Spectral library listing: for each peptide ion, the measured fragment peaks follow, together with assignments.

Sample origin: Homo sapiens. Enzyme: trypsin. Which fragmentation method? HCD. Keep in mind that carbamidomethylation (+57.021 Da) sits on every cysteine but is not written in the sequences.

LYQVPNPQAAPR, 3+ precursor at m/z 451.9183
115.088  14
136.077  35 <imm Y>
147.114  2
167.083  9
173.130  14
175.120  9 <y1>
182.131  8
183.114  10
184.110  3 <int. PN-CO>
198.125  5 <int. PQ-CO>
200.141  20 <int. QV-CO>
201.125  10
210.126  3
212.104  29 <int. PN>
226.120  24 <int. PQ>
228.136  10 <int. QV>
232.063  6
233.081  32
234.061  3
241.070  5
249.162  45 <a2>
255.148  15 <y2-NH3>
260.199  3
262.653  2
272.173  14 <y2>
277.156  19 <b2>
292.132  20 <int. YQ>
297.157  3 <int. PQA>
311.175  2 <int. VPN>
311.671  23 <y6-NH3^2+>
320.185  66 <y6^2+>
325.189  2 <int. QVP>
326.186  3 <y3-NH3>
343.169  3
343.211  20 <y3>
366.980  9
368.195  2 <int. PQAA>
391.200  6 <int. YQV>
405.216  62 <b3>
405.920  3
414.249  100 <y4>
419.195  3
420.190  3
425.733  7 <y8^2+>
430.305  7
437.220  2 <int. PNPQ>
442.231  3
476.290  6 <a4>
502.273  2
504.286  20 <b4>
525.281  18 <y5-NH3>
542.309  37 <y5>
586.393  10
604.322  6
622.343  5
639.362  58 <y6>
701.424  22
706.383  3
715.382  6 <b6>
753.400  3 <y7>
764.372  14
788.457  28
833.432  7 <y8-NH3>
850.462  25 <y8>
Match confidence: confident

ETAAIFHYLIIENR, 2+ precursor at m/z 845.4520
120.081  15 <imm F>
129.103  13
136.076  11 <imm Y>
157.134  10 <int. AI-CO>
175.119  24 <y1>
185.129  8 <int. AI>
213.087  15 <b2-H2O>
231.097  5 <b2>
238.118  10
244.129  8 <int. TAA>
257.140  5 <int. FH-CO>
266.113  11
272.133  9 <y2-NH3>
284.123  36 <b3-H2O>
285.133  18 <int. FH>
289.162  40 <y2>
301.129  8 <int. HY>
302.134  31 <b3>
305.181  11
327.166  12
345.177  12 <a4>
355.162  36 <b4-H2O>
357.214  9 <int. TAAI>
373.171  55 <b4>
418.203  18 <y3>
448.200  9 <int. FHY>
458.252  24
468.245  24 <b5-H2O>
486.257  22 <b5>
529.293  34 <y8^2+>
531.289  27 <y4>
602.827  19 <y9^2+>
644.378  29 <y5>
658.811  5
659.366  5 <y10^2+>
659.866  8 <y10^2+ 13C>
694.882  12 <y11^2+>
702.796  5
727.342  10
730.404  13 <y12^2+>
742.379  9
752.362  5 <b7-H2O>
757.455  53 <y6>
770.388  18 <b7>
781.430  9
836.445  48 <precursor-H2O^2+>
915.438  5 <b8-H2O>
920.519  96 <y7>
922.567  23
933.453  11 <b8>
958.405  9
1046.528  14 <b9>
1057.577  85 <y8>
1086.472  14
1141.587  8
1152.540  9
1159.613  9 <b10>
1204.647  100 <y9>
1317.735  26 <y10>
1318.736  27 <y10 13C>
1388.765  12 <y11>
1401.757  5
1459.799  4 <y12>
1460.828  8
Match confidence: confident